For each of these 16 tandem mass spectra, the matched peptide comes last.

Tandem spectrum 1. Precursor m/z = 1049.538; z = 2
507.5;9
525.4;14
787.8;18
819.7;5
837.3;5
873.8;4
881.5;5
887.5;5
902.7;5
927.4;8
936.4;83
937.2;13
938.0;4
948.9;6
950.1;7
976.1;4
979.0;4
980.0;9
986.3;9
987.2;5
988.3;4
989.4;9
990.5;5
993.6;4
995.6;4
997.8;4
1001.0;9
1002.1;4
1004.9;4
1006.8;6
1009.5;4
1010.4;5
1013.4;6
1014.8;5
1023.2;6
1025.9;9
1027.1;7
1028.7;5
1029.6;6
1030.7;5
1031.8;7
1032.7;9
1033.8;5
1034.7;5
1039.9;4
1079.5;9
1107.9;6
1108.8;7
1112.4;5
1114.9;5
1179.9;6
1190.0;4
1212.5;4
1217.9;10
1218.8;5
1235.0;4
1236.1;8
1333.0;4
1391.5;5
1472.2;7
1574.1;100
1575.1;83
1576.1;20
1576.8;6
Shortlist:
1. AGVPTVPGSDGLVETTEEAIR - 0.90
Marked peaks: b6-H2O+ (507.5); b6+ (525.4); y15++ (787.8); y7+ (819.7); y16++ (837.3); b10+ (881.5); y18++ (936.4); y8+ (948.9); y11+ (1217.9); y11+ M+1 (1218.8); y12+ (1333.0); y15+ (1574.1); y15+ M+1 (1575.1)

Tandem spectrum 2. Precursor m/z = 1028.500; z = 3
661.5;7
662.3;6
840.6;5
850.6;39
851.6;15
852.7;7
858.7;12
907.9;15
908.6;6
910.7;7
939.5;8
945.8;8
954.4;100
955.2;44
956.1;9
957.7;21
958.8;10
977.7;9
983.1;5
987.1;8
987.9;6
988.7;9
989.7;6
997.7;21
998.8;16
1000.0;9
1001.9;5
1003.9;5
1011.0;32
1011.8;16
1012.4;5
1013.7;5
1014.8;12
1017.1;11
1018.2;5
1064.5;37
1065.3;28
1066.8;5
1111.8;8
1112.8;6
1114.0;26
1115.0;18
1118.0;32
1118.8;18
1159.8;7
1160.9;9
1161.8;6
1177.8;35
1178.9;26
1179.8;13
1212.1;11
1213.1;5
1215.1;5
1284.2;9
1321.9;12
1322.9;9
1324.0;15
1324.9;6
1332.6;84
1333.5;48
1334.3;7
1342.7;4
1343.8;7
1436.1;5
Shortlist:
1. GYSLPPNEVGYPGGIFNPLNFPANEEYK - 0.90
Marked peaks: y11++ (661.5); b8-H2O+ (840.6); y7+ (850.6); y7+ M+1 (851.6); b8+ (858.7); y17++ (954.4); b9+ (957.7); b9+ M+1 (958.8); b19++ (987.1); y8+ (997.7); y8+ M+1 (998.8); b10+ (1014.8); y19++ (1064.5); y9+ (1111.8); y9+ M+1 (1112.8); y20++ (1114.0); b21++ (1118.0); b11-H2O+ (1159.8); b11+ (1177.8); b11+ M+1 (1178.9); y11+ (1321.9); y11+ M+1 (1322.9); y24++ (1332.6)

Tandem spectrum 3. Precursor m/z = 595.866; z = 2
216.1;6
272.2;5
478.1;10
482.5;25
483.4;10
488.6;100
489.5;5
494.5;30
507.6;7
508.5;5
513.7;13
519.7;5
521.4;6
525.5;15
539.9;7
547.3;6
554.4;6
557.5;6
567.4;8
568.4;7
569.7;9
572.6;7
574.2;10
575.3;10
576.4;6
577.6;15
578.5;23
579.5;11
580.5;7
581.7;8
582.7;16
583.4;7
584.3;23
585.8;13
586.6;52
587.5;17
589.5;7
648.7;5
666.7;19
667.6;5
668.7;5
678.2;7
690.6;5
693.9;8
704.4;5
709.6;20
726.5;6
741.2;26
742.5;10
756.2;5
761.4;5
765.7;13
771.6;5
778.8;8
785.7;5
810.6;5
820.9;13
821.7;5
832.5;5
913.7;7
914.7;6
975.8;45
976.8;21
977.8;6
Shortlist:
1. SQPLVAIPIPR - 0.99
Marked peaks: y4+ (482.5); y4+ M+1 (483.4); y9++ (488.6); b5-H2O+ (507.6); b5+ (525.5); b6-H2O+ or y5-NH3+ (578.5); parent-H2O++ (586.6); y6+ (666.7); y6+ M+1 (667.6); b7+ (709.6); y7+ (765.7); y9+ (975.8); y9+ M+1 (976.8)

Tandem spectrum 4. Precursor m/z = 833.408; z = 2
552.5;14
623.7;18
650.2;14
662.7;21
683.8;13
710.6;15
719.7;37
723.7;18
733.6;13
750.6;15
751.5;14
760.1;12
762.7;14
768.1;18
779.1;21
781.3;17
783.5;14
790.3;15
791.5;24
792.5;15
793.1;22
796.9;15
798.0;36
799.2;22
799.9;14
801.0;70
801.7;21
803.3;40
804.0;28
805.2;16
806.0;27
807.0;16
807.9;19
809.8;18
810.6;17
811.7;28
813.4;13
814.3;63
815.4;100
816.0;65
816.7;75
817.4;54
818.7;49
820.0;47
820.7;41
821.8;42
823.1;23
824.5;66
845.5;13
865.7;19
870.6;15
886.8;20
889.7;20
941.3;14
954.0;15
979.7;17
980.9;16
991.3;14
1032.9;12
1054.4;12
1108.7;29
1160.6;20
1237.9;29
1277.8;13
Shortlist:
1. VESIEENNQAYITR - 0.90
Marked peaks: y4+ (552.5); y5+ (623.7); y12++ (719.7); y6-H2O+ (733.6); b7-H2O+ (783.5); b7+ (801.7); parent-H2O++ (824.5); y7+ (865.7); y8+ (979.7); y9+ (1108.7); y10+ (1237.9); b11+ (1277.8)

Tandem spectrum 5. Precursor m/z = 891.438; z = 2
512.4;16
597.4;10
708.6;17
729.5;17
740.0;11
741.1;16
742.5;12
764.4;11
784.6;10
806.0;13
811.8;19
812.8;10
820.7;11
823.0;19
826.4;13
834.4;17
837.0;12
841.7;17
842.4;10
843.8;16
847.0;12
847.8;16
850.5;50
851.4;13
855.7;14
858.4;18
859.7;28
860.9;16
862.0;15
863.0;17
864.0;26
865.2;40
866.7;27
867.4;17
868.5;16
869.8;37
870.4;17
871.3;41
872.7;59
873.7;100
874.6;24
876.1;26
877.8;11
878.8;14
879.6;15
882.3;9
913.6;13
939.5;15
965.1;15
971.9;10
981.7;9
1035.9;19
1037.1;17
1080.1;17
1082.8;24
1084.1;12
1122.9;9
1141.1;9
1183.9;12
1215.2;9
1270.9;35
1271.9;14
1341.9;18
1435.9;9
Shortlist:
1. ALANAASTTEQQFTSNK - 0.90
Marked peaks: b6+ (512.4); b9-NH3+ (784.6); b10-NH3+ (913.6); y8+ (981.7); y9+ (1082.8); y10+ (1183.9); y11+ (1270.9); y11+ M+1 (1271.9); y12+ (1341.9)

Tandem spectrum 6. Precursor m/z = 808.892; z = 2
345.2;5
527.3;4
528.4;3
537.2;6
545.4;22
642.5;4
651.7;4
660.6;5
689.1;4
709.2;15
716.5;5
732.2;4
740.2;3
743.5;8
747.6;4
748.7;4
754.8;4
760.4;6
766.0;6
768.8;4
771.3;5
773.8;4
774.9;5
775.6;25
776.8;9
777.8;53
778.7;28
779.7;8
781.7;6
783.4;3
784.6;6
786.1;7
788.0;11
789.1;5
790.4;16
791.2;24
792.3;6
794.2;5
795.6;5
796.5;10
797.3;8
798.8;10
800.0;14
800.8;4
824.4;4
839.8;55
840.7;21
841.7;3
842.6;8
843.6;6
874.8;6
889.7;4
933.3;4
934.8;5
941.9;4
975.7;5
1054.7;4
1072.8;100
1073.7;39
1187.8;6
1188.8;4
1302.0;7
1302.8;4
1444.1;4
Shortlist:
1. SLDGGDPTVDDSGLIR - 0.99
Marked peaks: b6+ (545.4); y13++ (651.7); y6+ (660.6); y14++ (709.2); b8+ (743.5); y7+ (775.6); y7+ M+1 (776.8); parent-H2O++ (800.0); b9+ (842.6); b9+ M+1 (843.6); y9+ (975.7); y10+ (1072.8); y10+ M+1 (1073.7); y11+ (1187.8); y11+ M+1 (1188.8)

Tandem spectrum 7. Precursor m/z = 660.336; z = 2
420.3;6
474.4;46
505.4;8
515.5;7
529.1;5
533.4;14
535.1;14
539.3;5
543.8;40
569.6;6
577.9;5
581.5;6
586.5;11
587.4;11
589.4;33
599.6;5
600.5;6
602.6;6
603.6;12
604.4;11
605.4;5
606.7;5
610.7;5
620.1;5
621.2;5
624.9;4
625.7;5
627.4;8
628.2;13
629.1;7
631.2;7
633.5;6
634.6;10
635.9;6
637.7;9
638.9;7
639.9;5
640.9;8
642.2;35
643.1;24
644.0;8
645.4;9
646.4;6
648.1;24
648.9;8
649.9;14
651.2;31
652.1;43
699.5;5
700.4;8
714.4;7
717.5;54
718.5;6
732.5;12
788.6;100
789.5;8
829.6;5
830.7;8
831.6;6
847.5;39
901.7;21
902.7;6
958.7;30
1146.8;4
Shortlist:
1. SALM[+15.9949]AIQDQQAK - 0.99
Marked peaks: y4+ (474.4); y10++ (581.5); y5+ (589.4); parent-H2O++ (651.2); y6-NH3+ (700.4); b7-NH3+ (714.4); y6+ (717.5); y6+ M+1 (718.5); b8-NH3+ (829.6); y7+ (830.7); y8+ (901.7); y8+ M+1 (902.7)

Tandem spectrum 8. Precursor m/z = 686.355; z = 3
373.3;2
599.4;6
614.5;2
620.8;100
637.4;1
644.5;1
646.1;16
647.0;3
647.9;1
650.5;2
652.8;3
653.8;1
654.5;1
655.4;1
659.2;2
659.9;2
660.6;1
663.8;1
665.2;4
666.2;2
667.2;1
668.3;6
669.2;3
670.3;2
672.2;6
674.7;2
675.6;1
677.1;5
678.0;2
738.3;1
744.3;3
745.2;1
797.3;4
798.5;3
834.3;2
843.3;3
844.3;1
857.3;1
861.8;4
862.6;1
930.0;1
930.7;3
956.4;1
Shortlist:
1. TPHESM[+15.9949]ASRPPVPPAIPEK - 0.90
Marked peaks: y3+ (373.3); y17+++ (620.8); y16++ (861.8)

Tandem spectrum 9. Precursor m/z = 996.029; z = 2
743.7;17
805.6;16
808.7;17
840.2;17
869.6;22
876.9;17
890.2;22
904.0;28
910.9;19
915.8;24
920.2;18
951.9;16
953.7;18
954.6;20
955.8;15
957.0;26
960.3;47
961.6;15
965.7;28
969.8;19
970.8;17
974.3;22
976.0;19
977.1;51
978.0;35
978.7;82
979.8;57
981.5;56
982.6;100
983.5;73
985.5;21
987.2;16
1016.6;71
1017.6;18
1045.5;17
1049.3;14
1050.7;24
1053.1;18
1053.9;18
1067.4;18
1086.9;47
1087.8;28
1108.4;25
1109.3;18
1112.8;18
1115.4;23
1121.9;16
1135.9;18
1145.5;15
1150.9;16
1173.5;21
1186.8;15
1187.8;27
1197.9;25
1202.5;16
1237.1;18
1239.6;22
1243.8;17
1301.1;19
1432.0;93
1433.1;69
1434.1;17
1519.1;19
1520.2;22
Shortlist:
1. ANSLSSPFTPLAELLSSTR - 0.90
Marked peaks: y7+ (805.6); parent-H2O++ (987.2); y10+ (1086.9); y10+ M+1 (1087.8); b12+ (1186.8); y11+ (1187.8); y13+ (1432.0); y13+ M+1 (1433.1); y14+ (1519.1); y14+ M+1 (1520.2)

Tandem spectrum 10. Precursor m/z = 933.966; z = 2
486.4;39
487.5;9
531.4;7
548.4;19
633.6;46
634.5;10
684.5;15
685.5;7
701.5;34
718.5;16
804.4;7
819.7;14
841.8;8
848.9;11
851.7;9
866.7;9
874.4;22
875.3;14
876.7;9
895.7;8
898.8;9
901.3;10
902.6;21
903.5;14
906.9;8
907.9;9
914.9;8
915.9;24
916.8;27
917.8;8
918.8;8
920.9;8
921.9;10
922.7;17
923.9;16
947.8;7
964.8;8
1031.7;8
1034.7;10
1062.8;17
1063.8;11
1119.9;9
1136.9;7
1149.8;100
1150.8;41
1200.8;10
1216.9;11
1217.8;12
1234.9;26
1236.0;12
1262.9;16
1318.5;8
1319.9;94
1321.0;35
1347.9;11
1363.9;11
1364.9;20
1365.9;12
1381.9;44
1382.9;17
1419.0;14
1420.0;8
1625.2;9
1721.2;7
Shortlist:
1. GNYNVGISDQSVFPEIK - 0.99
Marked peaks: y4+ (486.4); y4+ M+1 (487.5); b5-NH3+ (531.4); b5+ (548.4); y5+ (633.6); y5+ M+1 (634.5); b7-NH3+ (701.5); b7+ (718.5); y7+ (819.7); y15++ (848.9); b9-H2O+ (902.6); b9-H2O+ M+1 (903.5); y8+ (947.8); b10-NH3+ (1031.7); y9+ (1062.8); y9+ M+1 (1063.8); y10+ (1149.8); y10+ M+1 (1150.8); b12-H2O+ (1216.9); b12-NH3+ (1217.8); b12+ (1234.9); b12+ M+1 (1236.0); y11+ (1262.9); y12+ (1319.9); y12+ M+1 (1321.0); b13-H2O+ (1363.9); b13-NH3+ (1364.9); b13-NH3+ M+1 (1365.9); b13+ (1381.9); b13+ M+1 (1382.9); y13+ (1419.0); y13+ M+1 (1420.0); b16+ (1721.2)

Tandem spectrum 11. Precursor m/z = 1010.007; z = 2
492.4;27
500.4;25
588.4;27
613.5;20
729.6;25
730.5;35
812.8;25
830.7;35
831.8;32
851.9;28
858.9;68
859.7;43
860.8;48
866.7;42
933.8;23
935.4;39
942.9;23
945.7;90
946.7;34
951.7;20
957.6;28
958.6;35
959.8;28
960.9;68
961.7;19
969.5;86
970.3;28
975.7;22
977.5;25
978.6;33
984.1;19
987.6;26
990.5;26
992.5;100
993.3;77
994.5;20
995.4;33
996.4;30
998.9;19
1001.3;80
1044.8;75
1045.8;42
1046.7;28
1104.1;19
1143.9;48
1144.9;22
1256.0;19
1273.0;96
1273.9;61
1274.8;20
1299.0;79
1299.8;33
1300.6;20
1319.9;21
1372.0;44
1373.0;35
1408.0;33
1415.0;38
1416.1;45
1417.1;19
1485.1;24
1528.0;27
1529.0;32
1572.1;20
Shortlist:
1. QTM[+15.9949]ASLVEVVDELQQQGK - 0.99
Marked peaks: b7-H2O+ (729.6); b7-NH3+ (730.5); y7+ (830.7); y8+ (945.7); y8+ M+1 (946.7); b9+ (975.7); parent-H2O++ (1001.3); y9+ (1044.8); y9+ M+1 (1045.8); y10+ (1143.9); y10+ M+1 (1144.9); y11+ (1273.0); y11+ M+1 (1273.9); y12+ (1372.0); y12+ M+1 (1373.0); y13+ (1485.1); y14+ (1572.1)

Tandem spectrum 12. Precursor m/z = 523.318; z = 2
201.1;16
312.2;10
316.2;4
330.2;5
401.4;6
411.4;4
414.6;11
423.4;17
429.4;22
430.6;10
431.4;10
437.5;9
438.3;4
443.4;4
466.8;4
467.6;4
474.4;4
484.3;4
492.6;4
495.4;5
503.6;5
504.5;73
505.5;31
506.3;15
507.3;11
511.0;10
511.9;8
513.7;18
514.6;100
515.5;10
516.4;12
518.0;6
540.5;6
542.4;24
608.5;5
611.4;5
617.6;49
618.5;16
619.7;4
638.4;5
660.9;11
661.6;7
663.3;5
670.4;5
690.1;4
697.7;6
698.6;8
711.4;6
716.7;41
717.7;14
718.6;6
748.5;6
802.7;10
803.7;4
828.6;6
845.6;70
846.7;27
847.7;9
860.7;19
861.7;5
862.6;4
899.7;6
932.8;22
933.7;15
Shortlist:
1. LSEVLPFLK - 0.99
Marked peaks: b2+ (201.1); b3-H2O+ (312.2); b3+ (330.2); a4+ (401.4); b4-H2O+ (411.4); y7-H2O++ (414.6); y7++ (423.4); b4+ (429.4); y4+ (504.5); y4+ M+1 (505.5); parent-H2O++ (514.6); b5+ (542.4); y5+ (617.6); y5+ M+1 (618.5); y6-H2O+ (698.6); y6+ (716.7); y6+ M+1 (717.7); y7-NH3+ (828.6); y7+ (845.6); y7+ M+1 (846.7); b8+ (899.7); y8+ (932.8); y8+ M+1 (933.7)

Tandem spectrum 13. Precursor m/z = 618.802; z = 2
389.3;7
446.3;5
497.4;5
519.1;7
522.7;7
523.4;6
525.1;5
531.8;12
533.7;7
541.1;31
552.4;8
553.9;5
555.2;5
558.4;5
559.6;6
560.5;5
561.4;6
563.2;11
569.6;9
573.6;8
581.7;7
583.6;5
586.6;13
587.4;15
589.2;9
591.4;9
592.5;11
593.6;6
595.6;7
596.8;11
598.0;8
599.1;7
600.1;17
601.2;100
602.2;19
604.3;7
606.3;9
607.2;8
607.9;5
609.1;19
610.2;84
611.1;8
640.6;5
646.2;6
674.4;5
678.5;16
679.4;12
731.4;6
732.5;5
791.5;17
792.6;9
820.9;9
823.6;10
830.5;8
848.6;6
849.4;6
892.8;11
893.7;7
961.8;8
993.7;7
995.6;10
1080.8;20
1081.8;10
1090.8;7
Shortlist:
1. GVSTTLDGEETK - 0.99
Marked peaks: b5+ (446.3); y9++ (497.4); y10++ (541.1); b6+ (559.6); y5+ (563.2); parent-H2O++ (610.2); b7+ (674.4); y6+ (678.5); b8+ (731.4); y7+ (791.5); y7+ M+1 (792.6); y9+ (993.7); y10+ (1080.8); y10+ M+1 (1081.8); b11+ (1090.8)

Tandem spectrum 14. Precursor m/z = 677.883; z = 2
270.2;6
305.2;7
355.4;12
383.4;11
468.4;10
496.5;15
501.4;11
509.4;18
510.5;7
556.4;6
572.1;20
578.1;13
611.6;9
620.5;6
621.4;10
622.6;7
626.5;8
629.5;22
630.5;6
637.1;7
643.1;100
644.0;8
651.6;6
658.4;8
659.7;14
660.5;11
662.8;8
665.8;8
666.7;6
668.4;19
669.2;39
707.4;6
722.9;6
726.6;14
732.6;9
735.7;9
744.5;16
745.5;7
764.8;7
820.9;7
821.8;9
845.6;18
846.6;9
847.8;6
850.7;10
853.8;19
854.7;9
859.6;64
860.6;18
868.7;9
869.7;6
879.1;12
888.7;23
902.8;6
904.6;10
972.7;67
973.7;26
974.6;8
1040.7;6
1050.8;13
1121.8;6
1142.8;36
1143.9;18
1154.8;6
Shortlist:
1. LVGLLDDPNIASK - 0.99
Marked peaks: b3+ (270.2); y3+ (305.2); a4+ (355.4); b4+ (383.4); a5+ (468.4); b5+ (496.5); y11++ (572.1); b6+ (611.6); y6+ (629.5); y6+ M+1 (630.5); parent-H2O++ (669.2); b7+ (726.6); y7+ (744.5); y7+ M+1 (745.5); y8+ (859.6); y8+ M+1 (860.6); y9+ (972.7); y9+ M+1 (973.7); b10+ (1050.8); b11+ (1121.8); y11+ (1142.8); y11+ M+1 (1143.9)

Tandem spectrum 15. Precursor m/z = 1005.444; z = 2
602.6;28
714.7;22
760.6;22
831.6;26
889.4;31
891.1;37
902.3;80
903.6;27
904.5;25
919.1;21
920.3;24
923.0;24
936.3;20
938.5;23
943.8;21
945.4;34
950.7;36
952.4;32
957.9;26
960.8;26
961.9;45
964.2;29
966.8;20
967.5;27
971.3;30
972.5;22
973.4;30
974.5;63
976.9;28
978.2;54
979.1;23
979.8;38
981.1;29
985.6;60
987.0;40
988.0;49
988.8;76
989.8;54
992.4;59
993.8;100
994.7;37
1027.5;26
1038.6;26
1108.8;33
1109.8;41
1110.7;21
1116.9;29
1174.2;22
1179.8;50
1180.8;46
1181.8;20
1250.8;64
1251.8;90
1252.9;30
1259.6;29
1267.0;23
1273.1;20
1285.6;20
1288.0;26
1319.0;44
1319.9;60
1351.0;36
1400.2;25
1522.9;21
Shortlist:
1. MVEGDEVAADDEFLQEGR - 0.90
Marked peaks: y5+ (602.6); b7+ (760.6); b8+ (831.6); y8+ (993.8); y8+ M+1 (994.7); y9+ (1108.8); y10+ (1179.8); y10+ M+1 (1180.8); y11+ (1250.8)

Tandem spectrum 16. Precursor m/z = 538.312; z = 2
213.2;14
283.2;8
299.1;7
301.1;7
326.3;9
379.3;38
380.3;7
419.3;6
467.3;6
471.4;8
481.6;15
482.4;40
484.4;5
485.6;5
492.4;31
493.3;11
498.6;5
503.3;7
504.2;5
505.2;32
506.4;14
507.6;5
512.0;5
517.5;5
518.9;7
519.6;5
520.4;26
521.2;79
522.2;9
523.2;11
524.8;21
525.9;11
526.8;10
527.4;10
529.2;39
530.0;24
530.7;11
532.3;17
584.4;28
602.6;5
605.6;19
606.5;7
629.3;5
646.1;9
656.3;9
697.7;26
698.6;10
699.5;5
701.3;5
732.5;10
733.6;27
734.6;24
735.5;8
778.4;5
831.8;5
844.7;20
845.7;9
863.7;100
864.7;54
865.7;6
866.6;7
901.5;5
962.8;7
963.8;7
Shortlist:
1. IVEELIFGR - 0.99
Marked peaks: y3+ (379.3); y3+ M+1 (380.3); b4+ (471.4); y4+ (492.4); y4+ M+1 (493.3); parent-H2O++ (529.2); b5+ (584.4); y5+ (605.6); y5+ M+1 (606.5); b6+ (697.7); b6+ M+1 (698.6); y6+ (734.6); y6+ M+1 (735.5); b7+ (844.7); b7+ M+1 (845.7); y7+ (863.7); y7+ M+1 (864.7); y8+ (962.8)

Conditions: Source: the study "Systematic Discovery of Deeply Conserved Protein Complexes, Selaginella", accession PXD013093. Material from Selaginella moellendorffii was analysed. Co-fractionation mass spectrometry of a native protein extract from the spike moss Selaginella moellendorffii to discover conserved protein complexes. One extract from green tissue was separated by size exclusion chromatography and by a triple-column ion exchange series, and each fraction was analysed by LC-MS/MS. Native extract in Tris/NaCl/NP40 buffer; SEC or triple-column ion exchange (PolyWax, PolyWax, PolyCAT) HPLC fractionation; SP3 or ultrafiltration buffer exchange, reduction/alkylation, trypsin digest, C18 desalting; 75 min data-dependent LC-MS/MS on Orbitrap Fusion/Lumos. The enzyme used for digestion was trypsin. Mass spectrometer: Orbitrap Fusion Lumos. Fragment m/z values are accurate only to about 0.5.